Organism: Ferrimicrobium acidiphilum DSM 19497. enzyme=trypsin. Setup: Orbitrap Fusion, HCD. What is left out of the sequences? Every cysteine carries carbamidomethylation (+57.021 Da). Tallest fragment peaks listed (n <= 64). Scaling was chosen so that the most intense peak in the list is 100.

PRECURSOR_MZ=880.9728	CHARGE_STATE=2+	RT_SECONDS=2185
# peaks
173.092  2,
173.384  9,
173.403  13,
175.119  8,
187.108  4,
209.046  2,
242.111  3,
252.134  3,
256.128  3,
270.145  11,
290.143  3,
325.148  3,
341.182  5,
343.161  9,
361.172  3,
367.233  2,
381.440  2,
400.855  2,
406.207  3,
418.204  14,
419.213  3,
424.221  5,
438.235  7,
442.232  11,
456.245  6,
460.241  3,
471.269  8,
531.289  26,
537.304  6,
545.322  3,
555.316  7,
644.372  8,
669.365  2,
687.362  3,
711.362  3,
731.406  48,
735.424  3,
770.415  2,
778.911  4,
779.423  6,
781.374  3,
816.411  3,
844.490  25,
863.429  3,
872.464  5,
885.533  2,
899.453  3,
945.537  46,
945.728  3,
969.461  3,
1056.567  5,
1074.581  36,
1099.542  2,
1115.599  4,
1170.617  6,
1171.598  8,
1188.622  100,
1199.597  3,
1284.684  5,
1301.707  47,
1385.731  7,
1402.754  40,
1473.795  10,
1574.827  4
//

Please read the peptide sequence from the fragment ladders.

The 2+ precursor at m/z 880.9728 corresponds to a neutral mass of 1759.931 Da.

The y ladder begins at 19.018 (water plus a proton) and is read from the C-terminus:
y1 175.119: +156.101 = R
y2 290.143: +115.024 = a mass that would fit D
y3 418.204: +128.061 = Q
y4 531.289: +113.085 = L/I
y5 644.372: +113.083 = L/I
y6 731.406: +87.034 = S
y7 844.490: +113.084 = L/I
y8 945.537: +101.047 = T
y9 1074.581: +129.044 = E
y10 1188.622: +114.041 = N
y11 1301.707: +113.085 = L/I
y12 1402.754: +101.047 = T
y13 1473.795: +71.041 = A
y14 1574.827: +101.032 = T
From the last y ion up to MH+: 186.11 = a gap that could be S + V

With a proton (1.007) as the starting point, the b ladder from the N-terminus reads:
b2 187.108: +186.101 = a gap that could be S + V
b? 460.241: +273.133 = a gap that could be C(+57.02) + L/I
b? 687.362: +227.121 = a gap that could be A + R, or L/I + N, or Q + V
b? 816.411: +129.049 = E

These singly charged ions give only part of the sequence: [186.101]TATLNETLSLLQ[115.024]R. Mass does not tell L from I, so L stands for either.

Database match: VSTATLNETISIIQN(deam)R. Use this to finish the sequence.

The gap of 186.101 is VS, calculated 186.100.
The gap of 115.024 is N(deam), calculated 115.027.
Its calculated mass is 1759.932 Da, and the precursor gives 1759.931.

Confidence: 85%
Alternatives: VSTATLNETISIIQ(deam)NR [15%]
Explained peaks for the first candidate: 173.092 [internal-TA], 175.119 [y1], 187.108 [b2], 270.145 [b3-H2O], 290.143 [y2], 341.182 [b4-H2O], 361.172 [internal-STAT], 418.204 [y3], 442.232 [b5-H2O], 460.241 [b5], 531.289 [y4], 555.316 [b6-H2O], 644.372 [y5], 687.362 [b7], 731.406 [y6], 778.911 [y14-H2O 2+], 816.411 [b8], 844.490 [y7], 872.464 [prec-NH3 2+], 899.453 [b9-H2O], 945.537 [y8], 1056.567 [y9-H2O], 1074.581 [y9], 1170.617 [y10-H2O], 1171.598 [y10-NH3], 1188.622 [y10], 1284.684 [y11-NH3], 1301.707 [y11], 1385.731 [y12-NH3], 1402.754 [y12], 1473.795 [y13], 1574.827 [y14]